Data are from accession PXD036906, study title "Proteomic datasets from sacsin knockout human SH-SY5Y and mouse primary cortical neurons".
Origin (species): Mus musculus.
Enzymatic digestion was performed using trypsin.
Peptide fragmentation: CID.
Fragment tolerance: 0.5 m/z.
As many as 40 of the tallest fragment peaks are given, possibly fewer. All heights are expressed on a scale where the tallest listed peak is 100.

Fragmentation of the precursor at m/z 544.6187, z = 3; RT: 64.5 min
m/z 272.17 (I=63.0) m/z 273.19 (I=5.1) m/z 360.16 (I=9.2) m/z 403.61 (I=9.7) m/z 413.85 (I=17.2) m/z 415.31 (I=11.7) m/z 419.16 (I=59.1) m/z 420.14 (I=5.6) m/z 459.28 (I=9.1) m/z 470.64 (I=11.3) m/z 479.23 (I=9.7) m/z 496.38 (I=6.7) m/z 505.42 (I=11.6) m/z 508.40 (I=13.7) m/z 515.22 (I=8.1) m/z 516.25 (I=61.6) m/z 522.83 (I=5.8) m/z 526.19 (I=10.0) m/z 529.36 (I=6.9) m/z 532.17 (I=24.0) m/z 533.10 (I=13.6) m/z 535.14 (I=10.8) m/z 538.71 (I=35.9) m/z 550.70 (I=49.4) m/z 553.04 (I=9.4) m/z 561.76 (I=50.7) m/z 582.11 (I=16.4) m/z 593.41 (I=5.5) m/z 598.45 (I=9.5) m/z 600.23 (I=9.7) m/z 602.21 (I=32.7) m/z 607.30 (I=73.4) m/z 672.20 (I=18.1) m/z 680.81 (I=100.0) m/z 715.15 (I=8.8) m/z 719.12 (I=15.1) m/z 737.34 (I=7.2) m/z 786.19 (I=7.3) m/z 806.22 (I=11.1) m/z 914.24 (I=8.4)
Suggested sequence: [TMT6plex]-ALEGPENC[Carbamidomethyl]LFPR
ID confidence: very high
Formula: C69[13C]4H115N18[15N]O21S
Matched intensity: 57%
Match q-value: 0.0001
From protein: Neurobeachin (Nbea, Q9EPN1)
Taxon: Mus musculus
Order taken from the database: A1-G4, P5-E6, P11-R12
Interpreted peaks:
272.17,y2
403.61,y6(2+)
413.85,b6(2+)
419.16,y3
420.14,y3 isotope
459.28,y7-H2O(2+)
470.64,b7(2+)
515.22,a3 or y4-NH3
532.17,y4
538.71,precursor-H2O(3+)
550.70,b8(2+)
600.23,b4
607.30,b9(2+)
680.81,b10(2+)
806.22,y6